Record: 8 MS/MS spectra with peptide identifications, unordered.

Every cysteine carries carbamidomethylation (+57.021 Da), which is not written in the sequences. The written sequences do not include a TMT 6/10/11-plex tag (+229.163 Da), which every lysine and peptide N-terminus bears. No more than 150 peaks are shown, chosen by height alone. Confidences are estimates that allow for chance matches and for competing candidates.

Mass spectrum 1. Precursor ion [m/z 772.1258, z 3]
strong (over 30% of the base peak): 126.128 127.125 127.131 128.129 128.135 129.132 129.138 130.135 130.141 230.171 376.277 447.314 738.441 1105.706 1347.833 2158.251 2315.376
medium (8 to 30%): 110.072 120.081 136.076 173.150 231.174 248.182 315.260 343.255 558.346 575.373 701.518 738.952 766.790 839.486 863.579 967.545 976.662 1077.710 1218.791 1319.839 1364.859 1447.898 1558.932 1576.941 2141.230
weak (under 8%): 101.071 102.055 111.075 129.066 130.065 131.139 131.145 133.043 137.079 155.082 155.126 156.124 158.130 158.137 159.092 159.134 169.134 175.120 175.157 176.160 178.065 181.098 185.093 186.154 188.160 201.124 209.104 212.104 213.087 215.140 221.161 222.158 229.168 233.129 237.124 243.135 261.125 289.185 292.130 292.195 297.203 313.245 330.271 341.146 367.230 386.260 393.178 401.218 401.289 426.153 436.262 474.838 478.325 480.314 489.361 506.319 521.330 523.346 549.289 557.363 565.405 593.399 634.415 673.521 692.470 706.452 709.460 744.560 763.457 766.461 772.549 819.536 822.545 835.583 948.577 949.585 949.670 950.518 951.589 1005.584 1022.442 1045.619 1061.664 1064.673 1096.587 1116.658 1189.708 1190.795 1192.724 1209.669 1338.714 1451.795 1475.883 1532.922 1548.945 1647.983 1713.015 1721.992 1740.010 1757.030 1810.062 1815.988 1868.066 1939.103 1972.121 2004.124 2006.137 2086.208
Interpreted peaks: 376.28 (y1 +K), 447.31 (y2 +A), 575.37 (y3 +Q), 738.44 (y4 +Y), 839.49 (y5 +T), 967.55 (y6 +Q), 1096.59 (y7 +E), 1209.67 (y8 +L), 1338.71 (y9 +E), 1451.80 (y10 +L), 1972.12 (y12 +YK), 343.26 (b1 +L), 506.32 (b2 +Y), 863.58 (b3 +K), 976.66 (b4 +L), 1105.71 (b5 +E), 1218.79 (b6 +L), 1347.83 (b7 +E), 1475.88 (b8 +Q), 1576.94 (b9 +T), 1740.01 (b10 +Y), 1868.07 (b11 +Q), 1939.10 (b12 +A), 557.36 (y3-H2O), 558.35 (y3-NH3), 950.52 (y6-NH3), 1558.93 (b9-H2O), 1721.99 (b10-H2O), 315.26 (a1), 478.33 (a2), 835.58 (a3), 1077.71 (a5), 1190.80 (a6), 1319.84 (a7), 1447.90 (a8), 1548.95 (a9), 215.14 (int. LE-CO), 243.14 (int. LE), 292.13 (int. YQ), 393.18 (int. QTY), 521.33 (int. YK), 634.42 (int. YKL), 763.46 (int. YKLE), 101.07 (immonium Q), 102.06 (immonium E), 136.08 (immonium Y), 230.17 (whole tag), 126.13 (tag reporter), 127.13 (tag reporter), 127.13 (tag reporter), 128.13 (tag reporter), 128.14 (tag reporter), 129.13 (tag reporter), 129.14 (tag reporter), 130.14 (tag reporter), 130.14 (tag reporter), 131.14 (tag reporter), 131.15 (tag reporter), 137.08 (immonium Y 13C), 231.17 (whole tag 13C)
Possible identities:
1. LYKLELEQTYQAK	99%
Monoisotopic mass: 2313.3553 Da; Bond coverage: 12 of 12; Neutral mass: 2313.356 Da; Residues whose order the peaks leave open: none

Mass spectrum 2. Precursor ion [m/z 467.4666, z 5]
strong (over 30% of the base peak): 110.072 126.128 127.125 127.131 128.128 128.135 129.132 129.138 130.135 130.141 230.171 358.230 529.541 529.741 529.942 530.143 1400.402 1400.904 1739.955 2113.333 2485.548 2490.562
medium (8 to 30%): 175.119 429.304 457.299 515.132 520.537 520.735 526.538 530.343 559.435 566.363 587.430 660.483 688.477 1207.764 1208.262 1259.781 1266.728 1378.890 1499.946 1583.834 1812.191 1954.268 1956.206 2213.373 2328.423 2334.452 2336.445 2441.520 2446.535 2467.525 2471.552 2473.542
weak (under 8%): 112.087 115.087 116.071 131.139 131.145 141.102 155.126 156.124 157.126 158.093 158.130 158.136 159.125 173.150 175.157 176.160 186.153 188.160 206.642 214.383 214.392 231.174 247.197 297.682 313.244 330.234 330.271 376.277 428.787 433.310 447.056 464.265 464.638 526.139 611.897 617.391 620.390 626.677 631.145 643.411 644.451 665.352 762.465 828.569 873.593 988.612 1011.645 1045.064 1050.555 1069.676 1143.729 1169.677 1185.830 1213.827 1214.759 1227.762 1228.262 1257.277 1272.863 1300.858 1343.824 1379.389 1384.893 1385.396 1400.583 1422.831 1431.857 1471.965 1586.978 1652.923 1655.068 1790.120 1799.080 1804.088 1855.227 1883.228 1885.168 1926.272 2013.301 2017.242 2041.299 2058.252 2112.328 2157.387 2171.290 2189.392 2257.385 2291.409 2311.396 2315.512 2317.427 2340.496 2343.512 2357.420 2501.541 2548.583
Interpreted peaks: 376.28 (y1 +K), 665.35 (y3 +CE), 1169.68 (y5 +FK), 1266.73 (y6 +P), 1422.83 (y7 +R), 1652.92 (y9 +TE), 1739.96 (y10 +S), 358.23 (b1 +Q), 457.30 (b2 +V), 297.68 (b3(2+) +H), 1050.56 (b7-NH3), 330.23 (a1), 429.30 (a2), 566.36 (a3), 110.07 (immonium H), 112.09 (immonium R-NH3), 230.17 (whole tag), 126.13 (tag reporter), 127.13 (tag reporter), 127.13 (tag reporter), 128.13 (tag reporter), 128.14 (tag reporter), 129.13 (tag reporter), 129.14 (tag reporter), 130.14 (tag reporter), 130.14 (tag reporter), 131.14 (tag reporter), 131.15 (tag reporter), 231.17 (whole tag 13C)
Possible identities:
1. QVHSTERPFKCEK	90%
Monoisotopic mass: 2332.2930 Da; Bond coverage: 9 of 12; Neutral mass: 2332.297 Da; Residues whose order the peaks leave open: T5-E6, F9-K10, C11-E12

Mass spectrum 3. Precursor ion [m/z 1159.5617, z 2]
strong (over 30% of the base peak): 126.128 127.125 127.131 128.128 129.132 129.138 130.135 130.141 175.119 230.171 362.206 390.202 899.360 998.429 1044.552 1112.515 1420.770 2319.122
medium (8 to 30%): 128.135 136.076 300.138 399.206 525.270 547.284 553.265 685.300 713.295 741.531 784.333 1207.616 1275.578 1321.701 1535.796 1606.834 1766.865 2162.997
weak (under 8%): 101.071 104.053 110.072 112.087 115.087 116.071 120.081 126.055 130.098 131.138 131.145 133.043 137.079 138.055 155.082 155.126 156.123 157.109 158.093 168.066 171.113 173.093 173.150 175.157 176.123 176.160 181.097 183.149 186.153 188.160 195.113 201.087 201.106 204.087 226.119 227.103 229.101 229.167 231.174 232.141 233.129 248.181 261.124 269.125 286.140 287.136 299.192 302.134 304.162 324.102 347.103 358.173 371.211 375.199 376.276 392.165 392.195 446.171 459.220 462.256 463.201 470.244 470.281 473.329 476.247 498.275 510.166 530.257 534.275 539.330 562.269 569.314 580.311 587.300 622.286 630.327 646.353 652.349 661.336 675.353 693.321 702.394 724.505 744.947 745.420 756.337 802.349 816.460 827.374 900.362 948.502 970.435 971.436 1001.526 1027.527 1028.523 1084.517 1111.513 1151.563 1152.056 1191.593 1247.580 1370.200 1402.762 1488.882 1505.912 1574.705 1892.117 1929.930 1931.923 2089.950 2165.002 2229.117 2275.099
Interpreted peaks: 175.12 (y1 +R), 304.16 (y2 +E), 375.20 (y3 +A), 476.25 (y4 +T), 547.28 (y5 +A), 646.35 (y6 +V), 745.42 (y7 +V), 816.46 (y8 +A), 1044.55 (y10 +PM), 1207.62 (y11 +Y), 390.20 (b1 +C), 553.27 (b2 +Y), 713.30 (b3 +C), 784.33 (b4 +A), 899.36 (b5 +D), 998.43 (b6 +V), 1111.51 (b7 +I), 157.11 (y1-H2O), 158.09 (y1-NH3), 287.14 (y2-NH3), 358.17 (y3-NH3), 459.22 (y4-NH3), 530.26 (y5-NH3), 1027.53 (y10-NH3), 362.21 (a1), 525.27 (a2), 685.30 (a3), 756.34 (a4), 970.44 (a6), 155.08 (int. AT-H2O), 171.11 (int. AV), 173.09 (int. AT), 201.09 (int. AE), 201.11 (int. PM-CO), 229.10 (int. PM), 233.13 (int. YP-CO), 261.12 (int. YP), 286.14 (int. ADV), 300.14 (int. PMA), 302.13 (int. TAE), 324.10 (int. YC), 347.10 (int. CAD), 392.17 (int. YPM), 399.21 (int. PMAV), 446.17 (int. CADV), 463.20 (int. YPMA), 498.28 (int. PMAVV), 510.17 (int. YCAD), 569.31 (int. PMAVVA), 104.05 (immonium M), 112.09 (immonium R-NH3), 133.04 (immonium C(cam)), 136.08 (immonium Y), 230.17 (whole tag), 126.13 (tag reporter), 127.13 (tag reporter), 127.13 (tag reporter), 128.13 (tag reporter), 128.14 (tag reporter), 129.13 (tag reporter), 129.14 (tag reporter), 130.14 (tag reporter), 130.14 (tag reporter), 131.14 (tag reporter), 131.15 (tag reporter), 137.08 (immonium Y 13C), 176.12 (y1 13C), 231.17 (whole tag 13C), 900.36 (b5 13C), 1028.52 (y10-NH3 13C)
Possible identities:
1. CYCADVIYPMAVVATAER	99%
Monoisotopic mass: 2317.1108 Da; Bond coverage: 16 of 17; Neutral mass: 2317.109 Da; Residues whose order the peaks leave open: P9-M10

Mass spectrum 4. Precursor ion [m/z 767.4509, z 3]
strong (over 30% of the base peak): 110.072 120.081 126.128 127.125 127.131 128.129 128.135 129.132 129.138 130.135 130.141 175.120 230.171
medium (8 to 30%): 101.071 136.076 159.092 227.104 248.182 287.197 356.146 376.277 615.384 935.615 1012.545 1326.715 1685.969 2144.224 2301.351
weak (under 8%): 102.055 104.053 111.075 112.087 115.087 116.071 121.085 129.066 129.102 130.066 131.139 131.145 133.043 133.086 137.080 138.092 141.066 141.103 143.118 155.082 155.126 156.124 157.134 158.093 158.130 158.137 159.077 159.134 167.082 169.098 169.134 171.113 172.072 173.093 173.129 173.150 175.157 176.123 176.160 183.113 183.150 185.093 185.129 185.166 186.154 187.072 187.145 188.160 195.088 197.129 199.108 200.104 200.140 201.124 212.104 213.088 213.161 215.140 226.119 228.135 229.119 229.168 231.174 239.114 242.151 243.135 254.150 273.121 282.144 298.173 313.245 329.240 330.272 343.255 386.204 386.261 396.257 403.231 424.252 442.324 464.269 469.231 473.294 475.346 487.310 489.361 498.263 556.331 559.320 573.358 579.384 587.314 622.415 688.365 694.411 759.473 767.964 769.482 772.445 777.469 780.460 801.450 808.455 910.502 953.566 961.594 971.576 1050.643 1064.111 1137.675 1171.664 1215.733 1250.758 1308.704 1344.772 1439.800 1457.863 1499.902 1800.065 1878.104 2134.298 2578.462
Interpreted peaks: 175.12 (y1 +R), 403.23 (y3 +LD), 615.38 (y5 +LV), 1499.90 (y11), 424.25 (b2 +GH), 587.31 (b3 +Y), 688.37 (b4 +T), 801.45 (b5 +I), 1215.73 (b7 +GK), 1344.77 (b8 +E), 1457.86 (b9 +I), 1685.97 (b11 +ID), 158.09 (y1-NH3), 273.12 (y2-NH3), 386.20 (y3-NH3), 396.26 (a2), 559.32 (a3), 102.06 (immonium E), 110.07 (immonium H), 112.09 (immonium R-NH3), 136.08 (immonium Y), 230.17 (whole tag), 126.13 (tag reporter), 127.13 (tag reporter), 127.13 (tag reporter), 128.13 (tag reporter), 128.14 (tag reporter), 129.13 (tag reporter), 129.14 (tag reporter), 130.14 (tag reporter), 130.14 (tag reporter), 131.14 (tag reporter), 131.15 (tag reporter), 111.08 (immonium H 13C), 137.08 (immonium Y 13C), 176.12 (y1 13C), 231.17 (whole tag 13C)
Possible identities:
1. GHYTIGKEIIDLVLDR	99%
Monoisotopic mass: 2299.3306 Da; Bond coverage: 10 of 15; Neutral mass: 2299.331 Da; Residues whose order the peaks leave open: G1-H2, G6-K7, I10-D11, L12-V13, L14-D15

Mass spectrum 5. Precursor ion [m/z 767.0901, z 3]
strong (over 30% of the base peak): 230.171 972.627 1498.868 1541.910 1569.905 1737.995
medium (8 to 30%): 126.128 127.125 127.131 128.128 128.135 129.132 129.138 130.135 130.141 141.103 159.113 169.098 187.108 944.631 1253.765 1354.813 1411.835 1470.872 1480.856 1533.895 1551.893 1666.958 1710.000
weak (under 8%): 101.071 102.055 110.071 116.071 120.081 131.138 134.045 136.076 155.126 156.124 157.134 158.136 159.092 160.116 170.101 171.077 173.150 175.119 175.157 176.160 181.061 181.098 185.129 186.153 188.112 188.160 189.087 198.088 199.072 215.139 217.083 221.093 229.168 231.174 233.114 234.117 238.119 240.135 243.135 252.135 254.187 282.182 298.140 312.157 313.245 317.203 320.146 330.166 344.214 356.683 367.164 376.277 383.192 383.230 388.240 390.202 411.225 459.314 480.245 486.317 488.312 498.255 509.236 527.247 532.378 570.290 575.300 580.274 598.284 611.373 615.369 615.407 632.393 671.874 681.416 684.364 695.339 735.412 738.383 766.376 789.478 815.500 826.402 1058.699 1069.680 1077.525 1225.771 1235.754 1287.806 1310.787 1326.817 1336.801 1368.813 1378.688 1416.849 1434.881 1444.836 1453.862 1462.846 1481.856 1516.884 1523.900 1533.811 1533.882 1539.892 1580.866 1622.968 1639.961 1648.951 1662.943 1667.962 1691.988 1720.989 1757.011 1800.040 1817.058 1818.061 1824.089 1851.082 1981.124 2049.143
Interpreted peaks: 134.05 (y1 +D), 233.11 (y2 +V), 320.15 (y3 +S), 317.20 (b1 +S), 388.24 (b2 +A), 615.37 (b4 +VQ), 972.63 (b5 +K), 1069.68 (b6 +P), 1253.77 (b8 +PS), 1354.81 (b9 +T), 1411.84 (b10 +G), 1498.87 (b11 +S), 1569.91 (b12 +A), 1666.96 (b13 +P), 1738.00 (b14 +A), 1851.08 (b15 +I), 1235.75 (b8-H2O), 1336.80 (b9-H2O), 1480.86 (b11-H2O), 1551.89 (b12-H2O), 1648.95 (b13-H2O), 2049.14 (b17-H2O), 459.31 (a3), 944.63 (a5), 1225.77 (a8), 1326.82 (a9), 1470.87 (a11), 1541.91 (a12), 1710.00 (a14), 141.10 (int. AP-CO), 157.13 (int. AI-CO), 159.11 (int. SV-CO), 169.10 (int. AP), 171.08 (int. ST-H2O), 185.13 (int. AI), 187.11 (int. SV), 189.09 (int. ST), 199.07 (int. ES-H2O), 215.14 (int. IE-CO), 217.08 (int. ES), 240.14 (int. APA), 243.14 (int. IE), 282.18 (int. PAI), 312.16 (int. IES-H2O), 330.17 (int. IES), 383.19 (int. PPST), 411.23 (int. PAIE), 498.26 (int. PAIES), 527.25 (int. PPSTGS), 101.07 (immonium Q), 102.06 (immonium E), 230.17 (whole tag), 126.13 (tag reporter), 127.13 (tag reporter), 127.13 (tag reporter), 128.13 (tag reporter), 128.14 (tag reporter), 129.13 (tag reporter), 129.14 (tag reporter), 130.14 (tag reporter), 130.14 (tag reporter), 131.14 (tag reporter), 160.12 (int. SV-CO 13C), 170.10 (int. AP 13C), 188.11 (int. SV 13C), 231.17 (whole tag 13C), 234.12 (y2 13C), 1481.86 (b11-H2O 13C), 1667.96 (b13 13C)
Possible identities:
1. SAVQKPPSTGSAPAIESVD	99%
Monoisotopic mass: 2298.2473 Da; Bond coverage: 16 of 18; Neutral mass: 2298.248 Da; Residues whose order the peaks leave open: V3-Q4, P7-S8

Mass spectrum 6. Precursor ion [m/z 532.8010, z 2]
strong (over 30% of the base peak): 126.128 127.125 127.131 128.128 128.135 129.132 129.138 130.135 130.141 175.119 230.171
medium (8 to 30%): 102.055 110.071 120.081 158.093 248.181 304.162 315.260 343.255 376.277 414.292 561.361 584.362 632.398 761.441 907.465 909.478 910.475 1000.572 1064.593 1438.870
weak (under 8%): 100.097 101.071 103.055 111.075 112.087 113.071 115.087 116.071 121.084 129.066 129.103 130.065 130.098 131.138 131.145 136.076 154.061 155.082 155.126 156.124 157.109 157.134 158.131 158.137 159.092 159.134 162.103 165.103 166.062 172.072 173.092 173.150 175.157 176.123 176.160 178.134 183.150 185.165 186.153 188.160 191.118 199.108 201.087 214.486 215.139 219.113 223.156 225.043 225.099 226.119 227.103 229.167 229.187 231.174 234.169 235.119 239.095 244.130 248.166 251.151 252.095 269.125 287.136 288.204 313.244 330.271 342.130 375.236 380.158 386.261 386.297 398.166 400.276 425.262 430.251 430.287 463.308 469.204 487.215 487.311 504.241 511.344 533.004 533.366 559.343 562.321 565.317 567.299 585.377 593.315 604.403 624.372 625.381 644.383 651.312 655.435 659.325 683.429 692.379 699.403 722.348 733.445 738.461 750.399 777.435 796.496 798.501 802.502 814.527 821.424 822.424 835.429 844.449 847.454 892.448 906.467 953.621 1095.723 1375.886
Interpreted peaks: 175.12 (y1 +R), 304.16 (y2 +E), 504.24 (y4 +AE), 651.31 (y5 +F), 722.35 (y6 +A), 343.26 (b1 +L), 414.29 (b2 +A), 561.36 (b3 +F), 632.40 (b4 +A), 761.44 (b5 +E), 157.11 (y1-H2O), 158.09 (y1-NH3), 287.14 (y2-NH3), 487.22 (y4-NH3), 315.26 (a1), 386.30 (a2), 604.40 (a4), 733.45 (a5), 1064.59 (p), 102.06 (immonium E), 112.09 (immonium R-NH3), 120.08 (immonium F), 230.17 (whole tag), 126.13 (tag reporter), 127.13 (tag reporter), 127.13 (tag reporter), 128.13 (tag reporter), 128.14 (tag reporter), 129.13 (tag reporter), 129.14 (tag reporter), 130.14 (tag reporter), 130.14 (tag reporter), 131.14 (tag reporter), 131.15 (tag reporter), 121.08 (immonium F 13C), 176.12 (y1 13C), 231.17 (whole tag 13C)
Possible identities:
1. LAFAEER	98%
Monoisotopic mass: 1063.5865 Da; Bond coverage: 6 of 6; Neutral mass: 1063.587 Da; Residues whose order the peaks leave open: none

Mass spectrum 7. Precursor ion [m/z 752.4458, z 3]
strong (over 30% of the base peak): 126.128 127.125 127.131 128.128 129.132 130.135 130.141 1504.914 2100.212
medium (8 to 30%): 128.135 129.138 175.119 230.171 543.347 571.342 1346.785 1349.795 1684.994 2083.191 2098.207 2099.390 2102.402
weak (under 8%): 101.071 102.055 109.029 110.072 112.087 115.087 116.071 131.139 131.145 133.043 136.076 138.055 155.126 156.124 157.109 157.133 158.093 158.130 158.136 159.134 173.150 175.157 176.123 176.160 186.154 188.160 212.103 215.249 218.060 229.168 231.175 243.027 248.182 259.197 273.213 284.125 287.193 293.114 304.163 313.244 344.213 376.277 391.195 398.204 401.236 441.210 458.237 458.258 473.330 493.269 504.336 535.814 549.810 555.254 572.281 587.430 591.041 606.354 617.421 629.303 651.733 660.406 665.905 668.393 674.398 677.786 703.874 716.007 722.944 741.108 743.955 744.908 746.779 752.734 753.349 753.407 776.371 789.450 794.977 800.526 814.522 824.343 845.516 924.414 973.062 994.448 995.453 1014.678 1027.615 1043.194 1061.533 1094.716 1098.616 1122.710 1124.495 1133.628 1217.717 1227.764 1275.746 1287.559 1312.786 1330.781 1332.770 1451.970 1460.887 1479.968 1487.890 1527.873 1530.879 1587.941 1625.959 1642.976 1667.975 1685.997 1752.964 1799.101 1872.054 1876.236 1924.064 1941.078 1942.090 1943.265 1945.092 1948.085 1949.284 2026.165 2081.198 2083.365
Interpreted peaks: 175.12 (y1 +R), 304.16 (y2 +E), 458.24 (y4 +PG), 572.28 (y5 +N), 629.30 (y6 +G), 776.37 (y7 +F), 1133.63 (y8 +K), 1587.94 (y10 +PK), 1684.99 (y11 +P), 287.19 (b1 +G), 344.21 (b2 +G), 401.24 (b3 +G), 458.26 (b4 +G), 571.34 (b5 +L), 668.39 (b6 +P), 1122.71 (b8 +PK), 1479.97 (b9 +K), 157.11 (y1-H2O), 158.09 (y1-NH3), 441.21 (y4-NH3), 555.25 (y5-NH3), 1667.98 (y11-NH3), 259.20 (a1), 543.35 (a5), 1094.72 (a8), 1451.97 (a9), 746.78 (p-NH3(3+)), 102.06 (immonium E), 112.09 (immonium R-NH3), 230.17 (whole tag), 126.13 (tag reporter), 127.13 (tag reporter), 127.13 (tag reporter), 128.13 (tag reporter), 128.14 (tag reporter), 129.13 (tag reporter), 129.14 (tag reporter), 130.14 (tag reporter), 130.14 (tag reporter), 131.14 (tag reporter), 131.15 (tag reporter), 176.12 (y1 13C), 231.18 (whole tag 13C), 1686.00 (y11 13C)
Possible identities:
1. GGGGLPPKKFGNPGER	99%
Monoisotopic mass: 2254.3155 Da; Bond coverage: 13 of 15; Neutral mass: 2254.316 Da; Residues whose order the peaks leave open: P7-K8, P13-G14

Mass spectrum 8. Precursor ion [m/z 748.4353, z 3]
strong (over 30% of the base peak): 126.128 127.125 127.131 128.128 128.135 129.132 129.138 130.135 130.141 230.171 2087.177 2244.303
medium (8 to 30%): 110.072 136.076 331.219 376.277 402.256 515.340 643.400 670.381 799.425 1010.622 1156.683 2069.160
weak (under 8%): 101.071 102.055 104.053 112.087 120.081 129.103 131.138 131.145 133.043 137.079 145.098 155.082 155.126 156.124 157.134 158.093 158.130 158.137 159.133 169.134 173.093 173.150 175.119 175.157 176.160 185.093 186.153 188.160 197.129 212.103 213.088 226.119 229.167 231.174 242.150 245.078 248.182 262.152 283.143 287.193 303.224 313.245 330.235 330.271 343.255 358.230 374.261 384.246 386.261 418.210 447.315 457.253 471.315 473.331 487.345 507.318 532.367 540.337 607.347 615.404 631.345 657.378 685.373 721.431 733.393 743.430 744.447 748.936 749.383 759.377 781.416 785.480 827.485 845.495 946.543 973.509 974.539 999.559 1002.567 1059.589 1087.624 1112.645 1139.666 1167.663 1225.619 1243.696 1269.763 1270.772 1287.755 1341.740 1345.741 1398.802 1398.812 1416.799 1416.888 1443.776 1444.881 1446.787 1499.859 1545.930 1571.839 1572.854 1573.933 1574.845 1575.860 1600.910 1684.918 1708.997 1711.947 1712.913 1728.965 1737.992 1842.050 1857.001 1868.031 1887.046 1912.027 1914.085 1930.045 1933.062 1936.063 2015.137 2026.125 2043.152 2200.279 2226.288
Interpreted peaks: 376.28 (y1 +K), 507.32 (y2 +M), 670.38 (y3 +Y), 799.43 (y4 +E), 1156.68 (y5 +K), 1269.76 (y6 +I), 1398.80 (y7 +E), 1499.86 (y8 +T), 1600.91 (y9 +T), 1728.97 (y10 +Q), 1842.05 (y11 +I), 331.22 (b1 +T), 402.26 (b2 +A), 515.34 (b3 +I), 643.40 (b4 +Q), 744.45 (b5 +T), 845.50 (b6 +T), 974.54 (b7 +E), 1087.62 (b8 +I), 1444.88 (b9 +K), 1573.93 (b10 +E), 1868.03 (b12 +YM), 781.42 (y4-H2O), 1139.67 (y5-NH3), 1711.95 (y10-NH3), 384.25 (b2-H2O), 827.49 (b6-H2O), 303.22 (a1), 374.26 (a2), 487.35 (a3), 615.40 (a4), 946.54 (a7), 1416.89 (a9), 1545.93 (a10), 101.07 (immonium Q), 102.06 (immonium E), 104.05 (immonium M), 136.08 (immonium Y), 230.17 (whole tag), 126.13 (tag reporter), 127.13 (tag reporter), 127.13 (tag reporter), 128.13 (tag reporter), 128.14 (tag reporter), 129.13 (tag reporter), 129.14 (tag reporter), 130.14 (tag reporter), 130.14 (tag reporter), 131.14 (tag reporter), 131.15 (tag reporter), 137.08 (immonium Y 13C), 231.17 (whole tag 13C)
Possible identities:
1. TAIQTTEIKEYMK	99%
Monoisotopic mass: 2242.2851 Da; Bond coverage: 12 of 12; Neutral mass: 2242.284 Da; Residues whose order the peaks leave open: none

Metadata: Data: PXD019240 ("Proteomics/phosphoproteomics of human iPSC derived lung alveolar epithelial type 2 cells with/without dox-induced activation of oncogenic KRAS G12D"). Species of origin: Homo sapiens. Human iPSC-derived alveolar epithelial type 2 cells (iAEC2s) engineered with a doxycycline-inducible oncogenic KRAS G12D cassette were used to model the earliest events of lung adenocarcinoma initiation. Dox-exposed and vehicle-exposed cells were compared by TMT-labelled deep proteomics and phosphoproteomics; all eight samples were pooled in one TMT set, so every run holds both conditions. Enzymatic digestion was performed using trypsin. Instrument for these spectra: Q Exactive HF-X. Processing: isotope clusters collapsed and converted to charge 1; other peaks left as measured.